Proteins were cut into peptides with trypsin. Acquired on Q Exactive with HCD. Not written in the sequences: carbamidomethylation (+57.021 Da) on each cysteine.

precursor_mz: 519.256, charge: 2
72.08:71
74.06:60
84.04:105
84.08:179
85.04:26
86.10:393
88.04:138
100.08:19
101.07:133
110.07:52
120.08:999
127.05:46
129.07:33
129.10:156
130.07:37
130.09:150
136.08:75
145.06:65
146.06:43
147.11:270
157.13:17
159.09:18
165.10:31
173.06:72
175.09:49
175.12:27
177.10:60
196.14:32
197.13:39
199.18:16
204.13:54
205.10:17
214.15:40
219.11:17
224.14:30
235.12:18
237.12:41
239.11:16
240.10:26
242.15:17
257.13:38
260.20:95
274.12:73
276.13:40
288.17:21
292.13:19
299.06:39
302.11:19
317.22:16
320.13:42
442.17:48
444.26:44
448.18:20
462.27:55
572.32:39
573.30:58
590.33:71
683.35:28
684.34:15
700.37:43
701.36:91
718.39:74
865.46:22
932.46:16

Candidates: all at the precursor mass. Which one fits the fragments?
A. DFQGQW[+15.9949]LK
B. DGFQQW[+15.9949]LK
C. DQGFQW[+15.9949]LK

It's B: DGFQQW[+15.9949]LK. Compare the matched b and y ions: 5 for A, 9 for B and 5 for C.

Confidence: fairly confident
Matched peaks: y1+ 147.11 | y2+ 260.20 | y3+ 462.27 | y4+ 590.33 | y5+ 718.39 | y6+ 865.46 | b2+ 173.06 | b3+ 320.13 | b4+ 448.18 | y1-H2O+ 129.10 | y1-NH3+ 130.09 | y3-H2O+ 444.26 | y4-H2O+ 572.32 | y4-NH3+ 573.30 | y5-NH3+ 701.36 | b3-H2O+ 302.11 | a1+ 88.04 | a2+ 145.06 | a3+ 292.13 | internal GF-CO 177.10 | internal GF 205.10 | internal QQ 257.13 | internal FQ 276.13 | immonium Q-NH3 84.04 | immonium K-NH3 84.08 | immonium L/I 86.10 | immonium Q 101.07 | immonium F 120.08 | immonium W 159.09